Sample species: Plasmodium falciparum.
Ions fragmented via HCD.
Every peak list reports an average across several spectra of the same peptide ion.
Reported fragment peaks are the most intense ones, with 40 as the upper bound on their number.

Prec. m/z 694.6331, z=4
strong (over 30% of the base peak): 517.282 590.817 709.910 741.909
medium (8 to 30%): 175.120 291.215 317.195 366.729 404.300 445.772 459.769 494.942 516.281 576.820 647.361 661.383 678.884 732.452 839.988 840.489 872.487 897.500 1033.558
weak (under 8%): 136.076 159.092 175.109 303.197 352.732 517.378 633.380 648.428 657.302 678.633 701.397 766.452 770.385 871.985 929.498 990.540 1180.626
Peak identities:
159.092	immonium W
175.120	y1
317.195	b3^2+
366.729	b4^2+
459.769	b5^2+
494.942	y12^3+
517.282	b6^2+
590.817	b7^2+
633.380	b3
647.361	b8^2+
678.633	parent-CH4SO^4+
678.884	parent-CH4SO^4+ isotope
709.910	y12-CH4SO^2+
732.452	b4
741.909	y12^2+
839.988	y14-CH4SO^2+
840.489	y14-CH4SO^2+ isotope
871.985	y14^2+
872.487	y14^2+ isotope
897.500	y15-CH4SO^2+
929.498	y15^2+
1033.558	b6
1180.626	b7
Call: [+144.1021]-SK[+144.1021]EVWDFLPPIIRDQLLM[+15.9949]DR
How sure: 90%
Alternative assignments: -
Elemental formula: C121[13C]6H203N31[15N]2O34S
Theoretical neutral mass: 2774.5033 Da
Matched intensity: 75%